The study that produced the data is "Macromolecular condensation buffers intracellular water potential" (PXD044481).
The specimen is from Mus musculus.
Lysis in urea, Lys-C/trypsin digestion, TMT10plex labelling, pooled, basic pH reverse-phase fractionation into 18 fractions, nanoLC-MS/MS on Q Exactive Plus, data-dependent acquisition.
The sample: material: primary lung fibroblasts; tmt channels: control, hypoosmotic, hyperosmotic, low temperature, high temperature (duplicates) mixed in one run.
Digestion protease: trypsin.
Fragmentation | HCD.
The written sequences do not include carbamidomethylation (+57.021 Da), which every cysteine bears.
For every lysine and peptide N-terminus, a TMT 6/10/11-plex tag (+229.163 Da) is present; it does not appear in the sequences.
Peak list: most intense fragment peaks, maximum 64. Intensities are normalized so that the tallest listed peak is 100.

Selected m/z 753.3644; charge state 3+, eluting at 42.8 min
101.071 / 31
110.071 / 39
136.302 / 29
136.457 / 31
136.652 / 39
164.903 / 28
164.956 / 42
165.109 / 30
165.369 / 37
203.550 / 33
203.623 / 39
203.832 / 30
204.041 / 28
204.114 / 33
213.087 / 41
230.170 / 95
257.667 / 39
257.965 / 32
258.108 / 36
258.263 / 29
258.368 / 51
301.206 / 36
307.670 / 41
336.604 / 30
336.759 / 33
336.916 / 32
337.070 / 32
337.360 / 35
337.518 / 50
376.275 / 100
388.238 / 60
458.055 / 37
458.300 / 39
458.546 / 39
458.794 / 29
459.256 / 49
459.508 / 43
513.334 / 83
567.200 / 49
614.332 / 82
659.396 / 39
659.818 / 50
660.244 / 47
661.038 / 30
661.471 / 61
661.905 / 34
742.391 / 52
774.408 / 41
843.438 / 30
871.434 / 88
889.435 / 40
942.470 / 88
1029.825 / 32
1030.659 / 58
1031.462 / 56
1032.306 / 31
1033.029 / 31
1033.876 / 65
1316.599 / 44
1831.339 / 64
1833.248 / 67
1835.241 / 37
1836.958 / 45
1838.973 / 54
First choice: ASPEQEAPDSQDCTHK
Assignment confidence: 99%
Mods: only the fixed ones
Calculated mass: 2257.0687 Da
Error: +1.2 ppm
Bond coverage: 10 of 15
Protein's organism: Mus musculus
Peptide ends: one end was not made by the enzyme
Fragment annotation:
376.28,y1
230.17,cleaved tag
942.47,b7
871.43,b6
513.33,y2
614.33,b4
388.24,b2
742.39,b5
1316.60,y9
774.41,y4
889.44,y5
110.07,H immonium
301.21,b1
101.07,Q immonium
843.44,a6